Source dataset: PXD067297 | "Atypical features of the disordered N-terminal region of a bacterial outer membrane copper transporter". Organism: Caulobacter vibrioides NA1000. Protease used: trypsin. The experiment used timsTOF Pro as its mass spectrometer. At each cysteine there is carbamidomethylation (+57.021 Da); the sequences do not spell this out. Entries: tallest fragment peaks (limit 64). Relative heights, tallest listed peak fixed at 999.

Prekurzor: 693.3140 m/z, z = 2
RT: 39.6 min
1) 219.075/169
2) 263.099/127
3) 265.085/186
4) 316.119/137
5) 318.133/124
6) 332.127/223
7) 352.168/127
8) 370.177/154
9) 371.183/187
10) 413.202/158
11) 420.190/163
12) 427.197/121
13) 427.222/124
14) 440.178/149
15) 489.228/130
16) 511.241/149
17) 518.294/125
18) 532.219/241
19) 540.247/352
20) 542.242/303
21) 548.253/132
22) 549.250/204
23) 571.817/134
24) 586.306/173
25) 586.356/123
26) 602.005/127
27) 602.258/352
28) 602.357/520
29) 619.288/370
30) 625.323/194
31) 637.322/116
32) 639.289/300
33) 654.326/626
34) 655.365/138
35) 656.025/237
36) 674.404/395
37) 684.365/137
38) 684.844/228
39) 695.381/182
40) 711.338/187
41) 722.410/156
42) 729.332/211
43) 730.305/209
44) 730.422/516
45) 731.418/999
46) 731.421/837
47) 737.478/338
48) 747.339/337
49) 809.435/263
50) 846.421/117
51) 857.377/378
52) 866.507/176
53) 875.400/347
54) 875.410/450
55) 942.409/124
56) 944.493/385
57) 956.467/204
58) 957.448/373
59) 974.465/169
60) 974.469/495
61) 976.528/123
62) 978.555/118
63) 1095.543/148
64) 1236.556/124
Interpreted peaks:
b_9	974.469
b_8-H2O	857.377
b_9-NH3	957.448
b_6	619.288
b_6-NH3	602.258
b_8	875.400
b_7	747.339
y_5	639.289
b_3-NH3	332.127
b_7-H2O	729.332
b_7-NH3	730.305
b_9-H2O	956.467
y_2	265.085
b_4	420.190
b_5	548.253
b_11	1236.556
Top hit: QYGAQAQQVFDM
Confidence: very high
Calculated mass: 1384.6082 Da; Share of listed intensity explained: 28%; Backbone bonds with an ion: 8 of 11; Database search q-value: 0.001; Species: Caulobacter vibrioides; Neutral mass: 1384.613 Da; Cleavage: one end was not made by the enzyme